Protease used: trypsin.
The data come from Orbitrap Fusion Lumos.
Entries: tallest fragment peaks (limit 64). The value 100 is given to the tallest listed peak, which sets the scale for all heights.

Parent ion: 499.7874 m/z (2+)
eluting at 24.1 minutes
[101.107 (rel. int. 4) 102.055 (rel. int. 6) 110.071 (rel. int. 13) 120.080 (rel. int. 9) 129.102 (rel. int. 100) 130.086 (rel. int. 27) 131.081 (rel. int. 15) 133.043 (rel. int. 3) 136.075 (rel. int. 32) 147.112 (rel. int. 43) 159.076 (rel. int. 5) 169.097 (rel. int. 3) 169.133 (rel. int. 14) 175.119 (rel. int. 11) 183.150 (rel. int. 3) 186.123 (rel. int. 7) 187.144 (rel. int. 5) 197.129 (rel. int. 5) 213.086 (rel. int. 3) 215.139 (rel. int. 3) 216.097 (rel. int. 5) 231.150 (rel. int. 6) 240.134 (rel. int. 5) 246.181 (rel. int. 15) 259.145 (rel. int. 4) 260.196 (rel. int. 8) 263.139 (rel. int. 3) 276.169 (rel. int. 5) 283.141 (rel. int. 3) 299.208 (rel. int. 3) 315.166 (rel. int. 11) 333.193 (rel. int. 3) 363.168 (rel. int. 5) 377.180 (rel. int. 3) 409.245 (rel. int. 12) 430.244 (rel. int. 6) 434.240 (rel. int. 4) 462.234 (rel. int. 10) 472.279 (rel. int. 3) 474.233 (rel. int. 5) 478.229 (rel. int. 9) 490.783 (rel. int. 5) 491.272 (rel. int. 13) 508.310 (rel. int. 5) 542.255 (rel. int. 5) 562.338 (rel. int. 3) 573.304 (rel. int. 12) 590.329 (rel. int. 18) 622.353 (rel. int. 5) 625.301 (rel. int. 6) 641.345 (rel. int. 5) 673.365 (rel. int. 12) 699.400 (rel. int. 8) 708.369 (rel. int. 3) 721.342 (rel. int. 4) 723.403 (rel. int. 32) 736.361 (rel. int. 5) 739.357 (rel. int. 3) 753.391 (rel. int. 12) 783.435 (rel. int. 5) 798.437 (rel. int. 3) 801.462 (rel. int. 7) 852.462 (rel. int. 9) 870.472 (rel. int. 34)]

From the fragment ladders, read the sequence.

For precursor m/z 499.7874 and charge 2+: neutral mass 997.560 Da.

y ladder from the C-terminus, baseline water + proton = 19.018:
y1 147.112: +128.094 = K
y2 246.181: +99.069 = V
y3 409.245: +163.064 = Y
y4 508.310: +99.065 = V
y5 622.353: +114.043 = N
y6 723.403: +101.050 = T
y7 870.472: +147.069 = F
MH+ minus the last y ion: 128.10 = K

b-ion series, N-terminus onward, starting at 1.007 (a proton):
b2 276.169: +275.162 = a gap that may be F + K (this step gives no order)
b? 590.329: +314.160 = a gap that may be K + W (this step gives no order)
b? 753.391: +163.062 = Y
b? 852.462: +99.071 = V
Between the last b ion and the whole peptide (MH+ - H2O): 128.09 = K

KFTNVYVK matches; calculated mass 997.560 Da.

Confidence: 99%
Fragment assignments:
101.107 → a1
120.080 → F immonium
129.102 → y1-H2O
130.086 → y1-NH3
136.075 → Y immonium
147.112 → y1
216.097 → int. TN
246.181 → y2
259.145 → b2-NH3
263.139 → int. VY
276.169 → b2
315.166 → int. TNV
363.168 → int. FTN
377.180 → int. NVY
409.245 → y3
462.234 → int. FTNV
474.233 → b4-NH3
478.229 → int. TNVY
490.783 → precursor-H2O 2+
491.272 → precursor-NH3 2+
508.310 → y4
562.338 → a5
573.304 → b5-NH3
590.329 → b5
622.353 → y5
723.403 → y6
736.361 → b6-NH3
753.391 → b6
852.462 → b7
870.472 → y7